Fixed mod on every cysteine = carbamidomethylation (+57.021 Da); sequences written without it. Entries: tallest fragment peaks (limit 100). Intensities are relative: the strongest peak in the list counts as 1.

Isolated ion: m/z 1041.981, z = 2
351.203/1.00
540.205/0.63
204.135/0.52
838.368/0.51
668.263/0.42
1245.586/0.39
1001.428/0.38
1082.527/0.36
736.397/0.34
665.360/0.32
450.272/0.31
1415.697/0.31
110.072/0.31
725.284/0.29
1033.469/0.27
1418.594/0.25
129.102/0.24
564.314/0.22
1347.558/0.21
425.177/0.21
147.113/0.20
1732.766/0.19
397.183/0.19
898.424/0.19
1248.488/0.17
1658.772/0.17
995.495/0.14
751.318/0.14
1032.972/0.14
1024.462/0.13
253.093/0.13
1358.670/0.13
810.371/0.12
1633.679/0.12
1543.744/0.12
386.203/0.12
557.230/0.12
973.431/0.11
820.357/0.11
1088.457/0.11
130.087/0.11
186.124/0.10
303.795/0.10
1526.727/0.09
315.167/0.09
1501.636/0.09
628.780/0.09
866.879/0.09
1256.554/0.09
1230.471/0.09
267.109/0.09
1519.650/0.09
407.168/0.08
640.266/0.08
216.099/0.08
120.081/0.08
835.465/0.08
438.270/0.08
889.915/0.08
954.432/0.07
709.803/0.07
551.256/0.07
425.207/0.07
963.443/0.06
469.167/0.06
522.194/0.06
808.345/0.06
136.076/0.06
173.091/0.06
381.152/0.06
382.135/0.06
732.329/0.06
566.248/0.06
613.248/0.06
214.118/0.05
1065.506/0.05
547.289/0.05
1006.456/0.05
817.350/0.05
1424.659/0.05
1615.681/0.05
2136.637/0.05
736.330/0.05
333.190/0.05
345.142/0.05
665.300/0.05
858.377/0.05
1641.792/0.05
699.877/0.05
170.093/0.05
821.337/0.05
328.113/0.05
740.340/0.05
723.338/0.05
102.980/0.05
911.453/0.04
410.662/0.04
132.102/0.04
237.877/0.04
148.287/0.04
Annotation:
m/z 147.113: y1 +K
m/z 204.135: y2 +G
m/z 351.203: y3 +F
m/z 450.272: y4 +V
m/z 564.314: y5 +N
m/z 665.360: y6 +T
m/z 736.397: y7 +A
m/z 835.465: y8 +V
m/z 995.495: y9 +C
m/z 1082.527: y10 +S
m/z 1245.586: y11 +Y
m/z 1358.670: y12 +L
m/z 1415.697: y13 +G
m/z 1543.744: y14 +Q
m/z 1658.772: y15 +D
m/z 898.424: y16^2 +H
m/z 1006.456: y18^2 +SE
m/z 425.177: b4
m/z 540.205: b5 +D
m/z 668.263: b6 +Q
m/z 725.284: b7 +G
m/z 838.368: b8 +L
m/z 1001.428: b9 +Y
m/z 1088.457: b10 +S
m/z 1248.488: b11 +C
m/z 1347.558: b12 +V
m/z 1418.594: b13 +A
m/z 709.803: b13^2
m/z 1519.650: b14 +T
m/z 1633.679: b15 +N
m/z 817.350: b15^2
m/z 1732.766: b16 +V
m/z 866.879: b16^2
m/z 129.102: y1-H2O
m/z 130.087: y1-NH3
m/z 186.124: y2-H2O
m/z 333.190: y3-H2O
m/z 547.289: y5-NH3
m/z 1065.506: y10-NH3
m/z 1526.727: y14-NH3
m/z 889.915: y16-NH3^2
m/z 954.432: y17-NH3^2
m/z 407.168: b4-H2O
m/z 522.194: b5-H2O
m/z 820.357: b8-H2O
m/z 821.337: b8-NH3
m/z 1230.471: b11-H2O
m/z 1501.636: b14-H2O
m/z 751.318: b14-H2O^2
m/z 1615.681: b15-H2O
m/z 808.345: b15-H2O^2
m/z 858.377: b16-NH3^2
m/z 397.183: a4
m/z 640.266: a6
m/z 810.371: a8
m/z 973.431: a9
m/z 1032.972: parent-H2O^2
m/z 1033.469: parent-NH3^2
m/z 173.091: internal-AT
m/z 214.118: internal-NV
m/z 216.099: internal-TN
m/z 253.093: internal-HD
m/z 267.109: internal-EH
m/z 315.167: internal-TNV
m/z 381.152: internal-HDQ
m/z 382.135: internal-EHD
m/z 386.203: internal-VATN
m/z 469.167: internal-SEHD
m/z 110.072: Imm-H
m/z 120.081: Imm-F
m/z 136.076: Imm-Y
Best match: ASEHDQGLYSCVATNVFGK (near certain, 99%)
PTMs: only the fixed ones
Calculated mass: 2081.9477 Da
Matched intensity: 88%
Bonds covered: 17 of 18
Source protein: Sushi, von Willebrand factor type A, EGF and pentraxin domain-containing protein 1-like (LOC116291843, A0A6P8HQJ2)
Observed mass: 2081.947 Da

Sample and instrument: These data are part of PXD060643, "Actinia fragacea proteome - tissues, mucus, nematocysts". Biological source: Actinia fragacea. For digestion, trypsin was used. Acquisition: HCD on Q Exactive HF.